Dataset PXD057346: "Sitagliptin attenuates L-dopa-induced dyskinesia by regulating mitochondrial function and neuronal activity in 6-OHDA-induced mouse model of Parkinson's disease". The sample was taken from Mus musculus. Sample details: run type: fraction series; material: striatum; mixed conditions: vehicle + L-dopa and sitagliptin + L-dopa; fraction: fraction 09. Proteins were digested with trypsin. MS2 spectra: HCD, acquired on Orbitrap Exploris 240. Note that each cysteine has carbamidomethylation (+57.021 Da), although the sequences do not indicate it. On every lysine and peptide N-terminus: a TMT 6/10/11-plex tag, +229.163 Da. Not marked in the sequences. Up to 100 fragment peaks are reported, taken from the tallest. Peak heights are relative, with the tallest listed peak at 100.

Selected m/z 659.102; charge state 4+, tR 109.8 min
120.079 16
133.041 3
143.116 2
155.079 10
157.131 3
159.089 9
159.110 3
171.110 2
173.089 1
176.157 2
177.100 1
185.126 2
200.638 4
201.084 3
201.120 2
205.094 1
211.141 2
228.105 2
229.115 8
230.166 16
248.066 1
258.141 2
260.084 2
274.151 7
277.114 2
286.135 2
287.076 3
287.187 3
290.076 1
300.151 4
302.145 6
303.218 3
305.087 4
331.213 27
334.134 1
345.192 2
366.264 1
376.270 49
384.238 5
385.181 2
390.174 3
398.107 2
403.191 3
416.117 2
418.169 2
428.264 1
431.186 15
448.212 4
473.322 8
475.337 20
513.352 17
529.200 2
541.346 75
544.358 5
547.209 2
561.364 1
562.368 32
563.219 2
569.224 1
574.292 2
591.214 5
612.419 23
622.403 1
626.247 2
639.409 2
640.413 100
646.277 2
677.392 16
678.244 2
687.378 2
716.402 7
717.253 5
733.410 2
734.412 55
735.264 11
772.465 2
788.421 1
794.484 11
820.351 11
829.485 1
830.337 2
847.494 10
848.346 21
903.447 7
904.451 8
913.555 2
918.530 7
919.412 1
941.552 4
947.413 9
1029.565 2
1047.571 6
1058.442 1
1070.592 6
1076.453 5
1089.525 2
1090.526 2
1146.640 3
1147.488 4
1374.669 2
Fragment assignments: 376.270 y1 +K; 475.337 y2 +V; 562.368 y3 +S; 677.392 y4 +D; 734.412 y5 +G; 847.494 y6 +L; 918.530 y7 +A; 1047.571 y8 +E; 1146.640 y9 +V; 331.213 b1 +T; 428.264 b2 +P; 541.346 b3 +L; 640.413 b4 +V; 794.484 b6 +PG; 941.552 b7 +F; 1070.592 b8 +E; 1374.669 b11 +CSG; 544.358 y3-H2O; 716.402 y5-H2O; 829.485 y6-H2O; 1029.565 y8-H2O; 622.403 b4-H2O; 303.218 a1; 513.352 a3; 612.419 a4; 913.555 a7; 143.116 internal-GI-CO; 155.079 internal-PG; 157.131 internal-AL-CO; 171.110 internal-GI; 173.089 internal-EA-CO; 177.100 internal-GF-CO; 185.126 internal-AL; 201.084 internal-EA; 201.120 internal-VE-CO; 205.094 internal-GF; 211.141 internal-PL; 229.115 internal-VE; 248.066 internal-CS; 258.141 internal-SGI; 260.084 internal-GDS; 277.114 internal-FE; 286.135 internal-LGD; 287.076 internal-CSG-H2O; 290.076 internal-EC; 300.151 internal-VEA; 302.145 internal-PGF; 305.087 internal-CSG; 334.134 internal-GFE; 418.169 internal-CSGI; 431.186 internal-PGFE; 591.214 internal-PGFEC; 678.244 internal-PGFECS; 120.079 imm(F); 133.041 imm(C(cam)); 230.166 cleaved tag
ID: TPLVPGFECSGIVEALGDSVK, probability 0.99
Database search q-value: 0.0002 | Order not fixed by the main ion series: P5-G6, C9-G11